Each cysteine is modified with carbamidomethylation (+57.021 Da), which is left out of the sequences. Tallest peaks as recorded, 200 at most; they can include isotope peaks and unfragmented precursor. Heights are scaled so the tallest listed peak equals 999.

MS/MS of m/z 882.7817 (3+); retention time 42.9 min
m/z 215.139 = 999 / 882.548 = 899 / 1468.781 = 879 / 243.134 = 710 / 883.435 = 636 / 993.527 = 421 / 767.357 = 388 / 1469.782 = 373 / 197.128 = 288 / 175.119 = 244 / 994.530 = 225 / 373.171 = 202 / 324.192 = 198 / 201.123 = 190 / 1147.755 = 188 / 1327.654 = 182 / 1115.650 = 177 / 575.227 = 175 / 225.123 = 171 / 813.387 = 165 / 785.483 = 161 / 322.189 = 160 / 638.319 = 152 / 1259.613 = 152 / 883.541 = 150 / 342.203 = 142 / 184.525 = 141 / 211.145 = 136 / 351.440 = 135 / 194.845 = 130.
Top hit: ELVVTTDEQYPQHILIEFTQDK, highly likely, 90%
Modified residues: none
Mass error: +0.3 ppm
Explained intensity: 55%
Bond coverage: 6 of 21
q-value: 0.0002
From protein: DUF3127 domain-containing protein (Fjoh_1594, A5FJI5)
Species: Flavobacterium johnsoniae
Neutral mass: 2645.323 Da
Order taken from the database: E1-L2, V4-Y10, P11-I14, F18-K22
Marked peaks: 638.319 y5, 767.357 y6, 993.527 y8, 1468.781 y12, 243.134 b2, 342.203 b3, 373.171 y3-NH3, 225.123 b2-H2O, 324.192 b3-H2O, 215.139 a2, 201.123 internal VT, 994.530 y8 isotope, 1469.782 y12 isotope

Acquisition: Organism of origin: Flavobacterium johnsoniae UW101. Recorded for this sample: strain: UW101; extract: SDS-PAGE gel bands, trypsin digest. Digested with trypsin. Data were collected on Orbitrap Fusion Lumos.